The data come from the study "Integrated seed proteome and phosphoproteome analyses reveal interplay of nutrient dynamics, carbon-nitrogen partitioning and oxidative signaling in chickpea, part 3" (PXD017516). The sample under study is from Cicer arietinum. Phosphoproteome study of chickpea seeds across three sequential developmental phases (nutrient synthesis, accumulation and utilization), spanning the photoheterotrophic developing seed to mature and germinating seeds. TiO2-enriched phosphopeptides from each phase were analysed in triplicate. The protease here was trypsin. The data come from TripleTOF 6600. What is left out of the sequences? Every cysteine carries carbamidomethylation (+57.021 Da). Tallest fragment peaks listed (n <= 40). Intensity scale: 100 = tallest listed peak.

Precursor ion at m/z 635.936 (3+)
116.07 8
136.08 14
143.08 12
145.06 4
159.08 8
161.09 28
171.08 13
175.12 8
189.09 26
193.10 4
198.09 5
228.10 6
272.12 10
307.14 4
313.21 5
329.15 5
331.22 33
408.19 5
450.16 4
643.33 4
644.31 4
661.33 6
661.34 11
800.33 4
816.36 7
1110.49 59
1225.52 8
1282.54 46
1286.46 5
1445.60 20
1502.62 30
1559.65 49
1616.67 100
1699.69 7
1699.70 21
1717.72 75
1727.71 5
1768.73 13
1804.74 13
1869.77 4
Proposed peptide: TSTGGGYGDGGYGDNTDRR (confident, 99%)
Formula: C75H112N26O33
Calculated monoisotopic mass: 1904.7885 Da
Matched intensity: 88%
Backbone bonds with an ion: 12 of 18
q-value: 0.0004
Measured neutral mass: 1904.786 Da
Labelled peaks:
116.07 8 unassigned
136.08 14 Imm-Y
143.08 12 unassigned
145.06 4 unassigned
159.08 8 int. TG
161.09 28 a2
171.08 13 b2-H2O
175.12 8 y1
189.09 26 b2
193.10 4 unassigned
198.09 5 unassigned
228.10 6 unassigned
272.12 10 b3-H2O
307.14 4 unassigned
313.21 5 y2-H2O
329.15 5 b4-H2O
331.22 33 y2
408.19 5 y7-H2O++
450.16 4 int. YGDN
643.33 4 y5-H2O
644.31 4 y5-NH3
661.33 6 unassigned
661.34 11 y5
800.33 4 y16-NH3++
816.36 7 y7-NH3
1110.49 59 y10
1225.52 8 y11
1282.54 46 y12
1286.46 5 unassigned
1445.60 20 y13
1502.62 30 y14
1559.65 49 y15
1616.67 100 y16
1699.69 7 unassigned
1699.70 21 y17-H2O
1717.72 75 y17
1727.71 5 unassigned
1768.73 13 unassigned
1804.74 13 y18
1869.77 4 unassigned